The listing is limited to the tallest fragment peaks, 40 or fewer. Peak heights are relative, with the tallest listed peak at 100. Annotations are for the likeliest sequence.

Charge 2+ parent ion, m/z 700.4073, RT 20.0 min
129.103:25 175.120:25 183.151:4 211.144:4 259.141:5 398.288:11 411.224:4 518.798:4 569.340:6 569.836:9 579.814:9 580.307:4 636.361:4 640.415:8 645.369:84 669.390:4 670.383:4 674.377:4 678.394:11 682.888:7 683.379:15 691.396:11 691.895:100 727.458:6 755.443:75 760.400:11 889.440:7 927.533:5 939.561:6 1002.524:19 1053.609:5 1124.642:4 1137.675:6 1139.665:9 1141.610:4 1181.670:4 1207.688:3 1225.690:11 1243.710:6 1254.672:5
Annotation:
175.120 → y1
259.141 → y2-NH3
398.288 → b3
518.798 → b9-NH3++
579.814 → y10++
636.361 → y11++
640.415 → b5
645.369 → y6
691.396 → prec-H2O++
691.895 → prec-NH3++
755.443 → b6
760.400 → y7
889.440 → y8
939.561 → b8
1002.524 → y9
1053.609 → b9
1124.642 → b10
1141.610 → y10-NH3
1207.688 → b11-H2O
1225.690 → b11
1254.672 → y11-NH3
Top candidate: KLRIEDALNATR (confidence 0.99)
Modifications: none
Chemical formula: C59H106N20O19
Calculated mass: 1398.7943 Da
Intensity explained: 75%
Backbone bonds with an ion: 10 of 11
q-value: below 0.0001
Precursor neutral mass: 1398.800 Da
Order not shown by the fragments: A7-L8

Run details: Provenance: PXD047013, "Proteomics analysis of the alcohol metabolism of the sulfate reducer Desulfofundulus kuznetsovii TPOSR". This one is from Desulfofundulus sp. TPOSR. Peptides were generated by digestion with trypsin. Run on Orbitrap Exploris 480, fragmented with HCD.